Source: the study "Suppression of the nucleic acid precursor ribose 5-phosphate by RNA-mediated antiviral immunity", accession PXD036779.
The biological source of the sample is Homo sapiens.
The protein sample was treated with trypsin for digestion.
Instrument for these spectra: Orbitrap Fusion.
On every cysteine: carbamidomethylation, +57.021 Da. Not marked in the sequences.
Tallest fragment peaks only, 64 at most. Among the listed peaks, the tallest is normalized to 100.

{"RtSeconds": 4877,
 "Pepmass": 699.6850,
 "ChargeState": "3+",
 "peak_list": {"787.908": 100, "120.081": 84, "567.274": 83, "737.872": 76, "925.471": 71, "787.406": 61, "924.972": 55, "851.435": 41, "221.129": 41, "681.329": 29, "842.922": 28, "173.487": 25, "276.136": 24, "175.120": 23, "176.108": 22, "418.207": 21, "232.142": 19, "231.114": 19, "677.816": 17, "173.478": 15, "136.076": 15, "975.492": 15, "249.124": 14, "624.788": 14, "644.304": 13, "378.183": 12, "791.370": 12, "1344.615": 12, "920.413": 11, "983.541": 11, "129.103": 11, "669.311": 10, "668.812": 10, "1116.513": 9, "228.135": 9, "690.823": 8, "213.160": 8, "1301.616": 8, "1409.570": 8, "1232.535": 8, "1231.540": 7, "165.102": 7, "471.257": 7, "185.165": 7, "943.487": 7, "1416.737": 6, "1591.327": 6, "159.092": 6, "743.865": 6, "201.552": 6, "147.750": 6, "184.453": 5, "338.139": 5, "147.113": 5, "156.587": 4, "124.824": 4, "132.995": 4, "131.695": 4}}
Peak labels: 175.120 [y1 +R], 232.142 [y2 +G], 418.207 [y4 +GE], 644.304 [y6 +PE], 791.370 [y7 +F], 920.413 [y8 +E], 567.274 [y10^2+ +GR], 624.788 [y11^2+ +D], 681.329 [y12^2+ +I], 737.872 [y13^2+ +I], 787.406 [y14^2+ +V], 851.435 [y15^2+ +Q], 924.972 [y16^2+ +F], 975.492 [y17^2+ +T], 249.124 [b2 +FT], 1116.513 [y10-NH3], 1231.540 [y11-NH3], 1344.615 [y12-NH3], 842.922 [y15-NH3^2+], 231.114 [b2-H2O], 378.183 [b3-H2O], 221.129 [a2], 185.165 [int. VI-CO], 213.160 [int. VI], 228.135 [int. QV], 276.136 [int. FQ], 120.081 [F immonium], 787.908 [y14^2+ isotope], 925.471 [y16^2+ isotope], 1232.535 [y11-NH3 isotope]
Possible identities: {"FTFQVIIDGREFPEGEGR": "confident"}
Molecular formula: C95H141N25O29
Intensity explained: 79%
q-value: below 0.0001
From protein: Interferon-induced, double-stranded RNA-activated protein kinase (EIF2AK2, P19525)
Protein positions: 41-58
Species: Homo sapiens
Neutral mass: 2096.033 Da
Residues whose order the peaks leave open: G9-R10, P13-E14, G15-E16